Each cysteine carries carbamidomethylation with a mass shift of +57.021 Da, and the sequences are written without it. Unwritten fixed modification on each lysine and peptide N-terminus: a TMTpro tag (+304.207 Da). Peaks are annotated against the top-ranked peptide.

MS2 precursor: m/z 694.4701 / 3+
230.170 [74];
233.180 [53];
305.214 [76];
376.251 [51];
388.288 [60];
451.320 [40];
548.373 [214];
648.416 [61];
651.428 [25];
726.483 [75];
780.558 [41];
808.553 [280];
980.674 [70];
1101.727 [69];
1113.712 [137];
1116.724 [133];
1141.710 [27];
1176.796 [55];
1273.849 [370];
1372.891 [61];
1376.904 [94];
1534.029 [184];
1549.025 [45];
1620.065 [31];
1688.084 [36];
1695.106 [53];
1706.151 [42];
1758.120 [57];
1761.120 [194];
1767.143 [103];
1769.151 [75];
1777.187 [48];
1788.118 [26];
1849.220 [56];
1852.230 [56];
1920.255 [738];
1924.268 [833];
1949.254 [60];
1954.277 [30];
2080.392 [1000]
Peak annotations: {"305.21": "tag ion", "376.25": "b1", "451.32": "y1", "548.37": "y2", "726.48": "int KPPV", "780.56": "a2", "808.55": "b2", "980.67": "y3", "1101.73": "b5", "1176.80": "y5", "1273.85": "y6", "1534.03": "b6", "1706.15": "y7"}
Possible identities:
1) AKPPVKPK	99%
PTMs: only the fixed ones | Elemental formula: C73[13C]28H173N15[15N]8O21 | Calculated mass: 2080.3879 Da | Matched intensity: 27% | Bonds covered: 6 of 7 | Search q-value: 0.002

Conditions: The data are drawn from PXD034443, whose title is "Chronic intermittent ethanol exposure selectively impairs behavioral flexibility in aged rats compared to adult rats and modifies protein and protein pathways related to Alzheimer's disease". The analysed material came from Rattus norvegicus. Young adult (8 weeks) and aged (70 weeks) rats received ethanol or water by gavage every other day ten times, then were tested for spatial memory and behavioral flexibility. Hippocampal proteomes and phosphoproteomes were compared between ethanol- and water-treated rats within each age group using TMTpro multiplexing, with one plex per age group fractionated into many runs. Recorded for this sample: material: hippocampus; time: aged (70 weeks old at start); tmt mix: ethanol gavage and water gavage rats; fraction: 2. enzyme=trypsin. Spectra were acquired on Q Exactive HF.